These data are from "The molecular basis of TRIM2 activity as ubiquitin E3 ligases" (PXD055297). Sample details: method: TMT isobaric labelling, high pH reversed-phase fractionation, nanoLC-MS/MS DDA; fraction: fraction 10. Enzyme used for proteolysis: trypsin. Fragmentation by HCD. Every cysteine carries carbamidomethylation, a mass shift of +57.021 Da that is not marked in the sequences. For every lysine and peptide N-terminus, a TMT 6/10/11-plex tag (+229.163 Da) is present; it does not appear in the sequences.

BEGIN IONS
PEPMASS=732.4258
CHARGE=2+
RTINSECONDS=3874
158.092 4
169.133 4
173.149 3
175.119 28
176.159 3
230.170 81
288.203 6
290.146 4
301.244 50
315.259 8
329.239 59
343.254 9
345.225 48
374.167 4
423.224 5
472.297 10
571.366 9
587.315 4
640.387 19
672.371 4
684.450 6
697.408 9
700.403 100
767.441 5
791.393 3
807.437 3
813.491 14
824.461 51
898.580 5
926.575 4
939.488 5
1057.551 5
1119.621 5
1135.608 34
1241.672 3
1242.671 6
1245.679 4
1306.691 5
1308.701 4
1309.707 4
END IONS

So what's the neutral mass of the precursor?
Result 1462.837 Da; calc: (m/z − 1.00728) × 2.

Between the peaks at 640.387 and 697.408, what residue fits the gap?
The match is glycine (G): gap 57.021, residue mass 57.021.

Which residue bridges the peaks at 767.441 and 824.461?
The spacing of 57.020 matches glycine (G), whose residue mass is 57.021.

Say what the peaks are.
* 230.170 = tag ion
* 329.239 = b1
* 824.461 = y8
* 301.244 = a1
* 345.225 = y3
* 1135.608 = y11
* 175.119 = y1
* 640.387 = b4
* 697.408 = b5
* 939.488 = y9
* 767.441 = y7
* 423.224 = internal PPID
* 1119.621 = b9
* 158.092 = y1-NH3
* 807.437 = y8-NH3

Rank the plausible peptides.
VPVDGPPIDIGR
Assignment confidence: 99%

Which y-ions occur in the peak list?
y1, y3, y7, y8, y9 and y11.

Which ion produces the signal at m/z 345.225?
It is y3 at m/z 345.225: the last 3 residues (IGR), charge 1+.

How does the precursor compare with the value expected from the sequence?
Expected m/z 732.4246; deviation +1.6 ppm.

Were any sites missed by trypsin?
It has none.